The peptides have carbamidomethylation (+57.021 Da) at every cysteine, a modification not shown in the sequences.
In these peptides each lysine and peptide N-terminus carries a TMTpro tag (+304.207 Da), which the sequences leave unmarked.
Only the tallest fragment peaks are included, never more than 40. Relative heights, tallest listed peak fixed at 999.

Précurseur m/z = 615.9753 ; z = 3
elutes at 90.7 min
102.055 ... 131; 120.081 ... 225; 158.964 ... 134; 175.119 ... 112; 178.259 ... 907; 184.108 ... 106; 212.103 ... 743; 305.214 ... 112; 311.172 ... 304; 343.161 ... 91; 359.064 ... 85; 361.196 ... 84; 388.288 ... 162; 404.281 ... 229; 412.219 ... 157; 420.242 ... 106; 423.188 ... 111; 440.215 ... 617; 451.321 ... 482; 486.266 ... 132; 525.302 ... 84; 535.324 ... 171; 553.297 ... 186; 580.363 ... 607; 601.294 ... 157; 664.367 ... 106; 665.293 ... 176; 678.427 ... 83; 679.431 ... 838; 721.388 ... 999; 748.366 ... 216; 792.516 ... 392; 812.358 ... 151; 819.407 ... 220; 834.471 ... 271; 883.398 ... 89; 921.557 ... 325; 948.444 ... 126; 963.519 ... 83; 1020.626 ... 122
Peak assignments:
- y1, 175.119
- y5, 665.293
- y6, 812.358
- y7, 883.398
- b1, 404.281
- b2, 535.324
- b3, 664.367
- b4, 721.388
- b5, 834.471
- b6, 963.519
- y4-CH4SO, 486.266
- y5-CH4SO, 601.294
- y6-CH4SO, 748.366
- y8-CH4SO, 948.444
- immonium E, 102.055
- immonium F, 120.081
- tag ion, 305.214
Best hit: VMEGLEAFDDLM[Oxidation]R, 99%
Theoretical neutral mass: 1844.8973 Da; Cleavages seen: 9 of 12; Source protein: Prostaglandin E synthase 2 (Ptges2, Q8BWM0); Residues: 342-354; Neutral mass: 1844.904 Da; Residues whose order the peaks leave open: D9-M12

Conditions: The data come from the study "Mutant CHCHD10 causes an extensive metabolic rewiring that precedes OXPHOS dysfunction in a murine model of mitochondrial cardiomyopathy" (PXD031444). The sample under study is from Mus musculus. Sample conditions: material: heart. The proteins underwent trypsin digestion. The instrument was Orbitrap Fusion Lumos, and the fragmentation method was HCD.